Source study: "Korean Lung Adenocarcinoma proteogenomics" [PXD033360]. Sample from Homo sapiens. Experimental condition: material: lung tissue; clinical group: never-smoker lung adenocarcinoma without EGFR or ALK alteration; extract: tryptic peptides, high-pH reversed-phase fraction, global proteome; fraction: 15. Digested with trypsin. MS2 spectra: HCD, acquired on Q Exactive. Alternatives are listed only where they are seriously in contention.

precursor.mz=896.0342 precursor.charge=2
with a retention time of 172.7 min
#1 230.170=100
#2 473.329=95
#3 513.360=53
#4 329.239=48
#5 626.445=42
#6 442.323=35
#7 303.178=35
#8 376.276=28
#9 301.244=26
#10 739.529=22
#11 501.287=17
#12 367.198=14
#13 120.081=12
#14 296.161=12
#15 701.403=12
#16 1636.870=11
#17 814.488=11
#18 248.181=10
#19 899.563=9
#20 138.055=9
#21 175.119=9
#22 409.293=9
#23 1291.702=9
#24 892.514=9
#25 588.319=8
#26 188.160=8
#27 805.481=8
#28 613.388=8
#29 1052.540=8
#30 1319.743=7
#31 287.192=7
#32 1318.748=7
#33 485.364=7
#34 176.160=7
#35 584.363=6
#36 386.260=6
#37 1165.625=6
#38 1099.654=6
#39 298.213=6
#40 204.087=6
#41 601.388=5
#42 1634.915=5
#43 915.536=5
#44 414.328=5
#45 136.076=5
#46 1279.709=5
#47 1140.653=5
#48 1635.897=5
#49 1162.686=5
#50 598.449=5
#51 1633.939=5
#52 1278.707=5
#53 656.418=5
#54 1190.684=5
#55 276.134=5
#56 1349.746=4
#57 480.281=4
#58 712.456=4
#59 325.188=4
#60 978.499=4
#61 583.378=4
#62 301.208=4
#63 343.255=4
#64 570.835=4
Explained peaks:
376.276 → y1 +K[TMT6plex]
473.329 → y2 +P
601.388 → y3 +Q
805.481 → y5 +GF
892.514 → y6 +S
1052.540 → y7 +C[Carbamidomethyl]
1165.625 → y8 +L
1278.707 → y9 +L
1349.746 → y10 +A
329.239 → b1 +[TMT6plex]-V
442.323 → b2 +L
513.360 → b3 +A
626.445 → b4 +L
739.529 → b5 +L
899.563 → b6 +C[Carbamidomethyl]
1190.684 → b9 +SGF
1318.748 → b10 +Q
583.378 → y3-H2O
584.363 → y3-NH3
301.244 → a1
414.328 → a2
485.364 → a3
598.449 → a4
1162.686 → a9
276.134 → int FQ
298.213 → int LAL
120.081 → imm(F)
230.170 → tag ion
1279.709 → y9 isotope
1319.743 → b10 isotope
Best candidate: [TMT6plex]-VLALLC[Carbamidomethyl]SGFQPK[TMT6plex] (0.99)
Modified residues: a TMT 6/10/11-plex tag on the N-terminus, carbamidomethylation on C6 and a TMT 6/10/11-plex tag on K12; Chemical formula: C77[13C]8H141N17[15N]2O20S; Mass error: +0.5 ppm; Backbone bonds with an ion: 10 of 11; Order taken from the database: G8-F9